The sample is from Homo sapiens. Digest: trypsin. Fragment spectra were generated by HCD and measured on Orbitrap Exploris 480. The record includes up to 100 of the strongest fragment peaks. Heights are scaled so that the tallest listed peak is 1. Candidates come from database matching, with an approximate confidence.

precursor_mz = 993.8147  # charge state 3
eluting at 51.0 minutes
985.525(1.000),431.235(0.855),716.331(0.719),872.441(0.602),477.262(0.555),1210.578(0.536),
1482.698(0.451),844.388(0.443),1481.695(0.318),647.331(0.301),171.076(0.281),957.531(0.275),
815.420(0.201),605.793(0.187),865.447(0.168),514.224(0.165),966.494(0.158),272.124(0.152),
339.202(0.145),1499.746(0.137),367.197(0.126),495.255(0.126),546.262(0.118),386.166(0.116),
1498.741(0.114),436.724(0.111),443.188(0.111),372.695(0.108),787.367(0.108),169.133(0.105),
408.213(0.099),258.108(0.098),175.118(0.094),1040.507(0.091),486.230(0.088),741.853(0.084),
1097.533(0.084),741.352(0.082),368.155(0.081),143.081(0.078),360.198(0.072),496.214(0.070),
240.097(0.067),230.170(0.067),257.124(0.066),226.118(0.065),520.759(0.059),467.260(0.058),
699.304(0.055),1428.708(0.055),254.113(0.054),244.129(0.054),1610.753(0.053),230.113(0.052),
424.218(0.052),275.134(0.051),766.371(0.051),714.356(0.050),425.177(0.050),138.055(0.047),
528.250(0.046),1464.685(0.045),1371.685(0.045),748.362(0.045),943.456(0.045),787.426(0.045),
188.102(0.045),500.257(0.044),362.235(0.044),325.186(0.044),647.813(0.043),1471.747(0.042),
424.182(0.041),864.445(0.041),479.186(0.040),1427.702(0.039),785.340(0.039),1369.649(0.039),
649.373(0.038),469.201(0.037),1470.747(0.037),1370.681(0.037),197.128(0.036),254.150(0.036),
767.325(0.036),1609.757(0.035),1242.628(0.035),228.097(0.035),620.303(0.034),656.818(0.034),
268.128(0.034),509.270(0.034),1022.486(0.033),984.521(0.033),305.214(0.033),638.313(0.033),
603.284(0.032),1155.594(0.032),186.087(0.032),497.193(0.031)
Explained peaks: {"175.12": "y1 +R", "360.20": "y3 +GQ", "431.24": "y4 +A", "546.26": "y5 +D", "603.28": "y6 +G", "716.33": "y7 +P[Oxidation]", "787.37": "y8 +A", "844.39": "y9 +G", "943.46": "y10 +V", "1040.51": "y11 +P", "520.76": "y11++", "1097.53": "y12 +G", "1210.58": "y13 +P[Oxidation]", "605.79": "y13++", "1481.70": "y16 +P[Oxidation]GT", "741.35": "y16++", "1609.76": "y18 +GA", "362.24": "b1 +[TMTpro]-G", "477.26": "b2 +D", "647.33": "b4 +P[Oxidation]G", "815.42": "b6 +PA", "872.44": "b7 +G", "985.53": "b8 +L", "1155.59": "b10 +P[Oxidation]G", "1242.63": "b11 +S", "1370.68": "b12 +Q", "1427.70": "b13 +G", "1498.74": "b14 +A", "528.25": "y5-H2O", "699.30": "y7-NH3", "787.43": "a6", "957.53": "a8", "1470.75": "a14", "143.08": "int. P[Oxidation]G-CO", "169.13": "int. PV-CO", "171.08": "int. P[Oxidation]G", "186.09": "int. QG", "197.13": "int. PV", "226.12": "int. GPA", "240.10": "int. P[Oxidation]GS-H2O", "254.11": "int. P[Oxidation]GT-H2O", "254.15": "int. GPV", "257.12": "int. QGA", "258.11": "int. P[Oxidation]GS", "268.13": "int. P[Oxidation]GP", "272.12": "int. P[Oxidation]GT", "325.19": "int. PVGA", "339.20": "int. PAGL", "367.20": "int. P[Oxidation]GPV", "386.17": "int. P[Oxidation]GSQ", "424.22": "int. P[Oxidation]GPVG", "443.19": "int. P[Oxidation]GSQG", "495.26": "int. P[Oxidation]GPVGA", "509.27": "int. P[Oxidation]GPAGL", "514.22": "int. P[Oxidation]GSQGA", "305.21": "whole tag", "741.85": "y16++ isotope", "1371.69": "b12 isotope", "1428.71": "b13 isotope", "1471.75": "a14 isotope", "1482.70": "y16 isotope", "1499.75": "b14 isotope", "1610.75": "y18 isotope"}
Likeliest peptide: [TMTpro]-GDP[Oxidation]GPAGLP[Oxidation]GSQGAP[Oxidation]GTP[Oxidation]GPVGAP[Oxidation]GDAGQR (fair, 75%)